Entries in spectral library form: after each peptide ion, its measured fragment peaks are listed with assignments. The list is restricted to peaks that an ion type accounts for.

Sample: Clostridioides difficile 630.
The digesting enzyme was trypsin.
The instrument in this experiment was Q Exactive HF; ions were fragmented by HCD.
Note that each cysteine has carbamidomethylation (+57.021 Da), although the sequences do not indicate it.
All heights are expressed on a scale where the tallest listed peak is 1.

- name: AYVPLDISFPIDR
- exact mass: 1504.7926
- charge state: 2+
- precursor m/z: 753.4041
mass/charge,Relative intensity,ion
120.081,0.17,imm F
136.076,0.34,imm Y
169.134,0.02,internal-VP-CO
175.119,0.36,y1
183.149,0.48,internal-PL-CO
197.129,0.02,internal-VP
201.123,0.02,internal-IS
207.113,0.83,a2
211.144,0.21,internal-PL
229.118,0.02,internal-LD
235.108,0.79,b2
326.171,0.62,internal-PLD
334.178,0.05,b3
439.259,0.08,internal-PLDI
483.258,0.08,y4-NH3
500.283,0.26,y4
526.289,0.05,internal-PLDIS
586.817,0.11,y10++
647.355,0.17,y5
734.383,0.57,y6
847.467,0.41,y7
944.488,0.02,y8-H2O
962.495,0.62,y8
1075.580,0.22,y9
1172.633,1.00,y10
Reliability: almost certain